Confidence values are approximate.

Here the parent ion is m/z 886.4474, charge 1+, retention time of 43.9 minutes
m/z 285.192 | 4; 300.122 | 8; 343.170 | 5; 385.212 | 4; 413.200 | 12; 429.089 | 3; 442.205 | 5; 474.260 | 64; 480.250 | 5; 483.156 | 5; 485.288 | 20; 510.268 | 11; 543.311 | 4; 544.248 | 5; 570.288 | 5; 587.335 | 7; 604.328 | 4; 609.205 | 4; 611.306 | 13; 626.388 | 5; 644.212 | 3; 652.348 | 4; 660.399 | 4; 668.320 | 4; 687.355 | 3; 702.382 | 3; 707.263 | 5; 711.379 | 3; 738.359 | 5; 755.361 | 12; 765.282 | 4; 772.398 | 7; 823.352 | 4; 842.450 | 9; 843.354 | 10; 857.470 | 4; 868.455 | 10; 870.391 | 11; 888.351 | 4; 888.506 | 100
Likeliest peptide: SPDLPTGSL - 0.99
Mods: none; Error: -4.8 ppm; Protein: HMG domain-containing protein 3 (HMGXB3, Q12766); Position in protein: 244-252; Protein's organism: Homo sapiens; Observed mass: 885.440 Da; Stretches of unproven order: S1-P2
Fragment annotation:
* 474.260 = y5
* 611.306 = b6
* 413.200 = b4
* 755.361 = b8
* 510.268 = b5
* 868.455 = p-18
* 300.122 = b3
* 587.335 = y6
* 385.212 = a4
* 668.320 = b7
* 702.382 = y7

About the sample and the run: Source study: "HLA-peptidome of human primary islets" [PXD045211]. The sample was prepared from Homo sapiens. Sample details: material: pancreatic islets; clinical group: non-diabetic donor; treatment: none (untreated); extract: HLA class I-bound peptides (W6/32 immunoprecipitation). The peptides were analyzed without enzymatic digestion. Mass spectrometer used: timsTOF SCP.